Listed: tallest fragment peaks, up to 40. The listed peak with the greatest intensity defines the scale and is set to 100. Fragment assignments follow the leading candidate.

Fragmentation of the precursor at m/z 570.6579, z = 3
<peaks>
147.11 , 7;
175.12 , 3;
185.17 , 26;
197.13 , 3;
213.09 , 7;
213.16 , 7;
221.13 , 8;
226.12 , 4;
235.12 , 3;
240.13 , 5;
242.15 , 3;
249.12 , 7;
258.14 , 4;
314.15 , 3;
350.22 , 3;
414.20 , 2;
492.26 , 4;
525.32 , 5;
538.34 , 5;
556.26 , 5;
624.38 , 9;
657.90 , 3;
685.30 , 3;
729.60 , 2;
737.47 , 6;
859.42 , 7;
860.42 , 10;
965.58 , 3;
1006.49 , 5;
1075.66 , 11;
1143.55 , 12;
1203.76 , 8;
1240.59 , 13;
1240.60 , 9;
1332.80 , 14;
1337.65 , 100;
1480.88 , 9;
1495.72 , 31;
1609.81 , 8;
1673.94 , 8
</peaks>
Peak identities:
- y1, 147.11
- y4, 525.32
- y5, 624.38
- y6, 737.47
- y9, 1075.66
- y9(2+), 538.34
- y10, 1203.76
- y11, 1332.80
- b7, 860.42
- y2-NH3, 258.14
- y11-H2O(2+), 657.90
- b2-H2O, 213.09
- int(IVH), 350.22
Putative peptide: [Acetyl]-STFEKPQIIVHIQK
Assignment confidence: 99%
Could also be: none in contention
Modifications: acetylation on the N-terminus
Elemental formula: C79H128N20O22
Calculated monoisotopic mass: 1708.9512 Da
Bonds covered: 8 of 13
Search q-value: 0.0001
Order not shown by the fragments: S1-F3, P6-Q7, H11-Q13

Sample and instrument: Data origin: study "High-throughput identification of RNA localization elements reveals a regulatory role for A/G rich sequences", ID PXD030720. The sample analysed here came from Mus musculus. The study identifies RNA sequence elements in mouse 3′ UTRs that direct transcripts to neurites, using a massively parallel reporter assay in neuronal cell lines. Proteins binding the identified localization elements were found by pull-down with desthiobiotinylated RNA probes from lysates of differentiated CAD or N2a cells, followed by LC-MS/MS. The sample: material: RNA pull-down eluate from differentiated neuronal cell lysate; extract: desthiobiotinylated RNA affinity purification. The protease here was trypsin. The mass spectrometer was Q Exactive HF. Fragment peaks have been charge-reduced to 1+ wherever their charge could be determined.